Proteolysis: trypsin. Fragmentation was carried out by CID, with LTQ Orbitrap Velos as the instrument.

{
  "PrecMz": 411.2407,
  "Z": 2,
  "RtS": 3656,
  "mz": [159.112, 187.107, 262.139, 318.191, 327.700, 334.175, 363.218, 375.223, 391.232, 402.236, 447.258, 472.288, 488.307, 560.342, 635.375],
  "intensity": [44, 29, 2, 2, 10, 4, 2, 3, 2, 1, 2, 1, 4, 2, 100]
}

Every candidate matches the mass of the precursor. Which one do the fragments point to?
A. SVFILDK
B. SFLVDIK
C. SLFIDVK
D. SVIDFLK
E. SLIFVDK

Option A: SVFILDK.

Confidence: almost certain
Peaks accounted for:
262.139,y2
375.223,y3
488.307,y4
635.375,y5
318.191,y5^2
187.107,b2
334.175,b3
447.258,b4
560.342,b5
159.112,a2
402.236,prec-H2O^2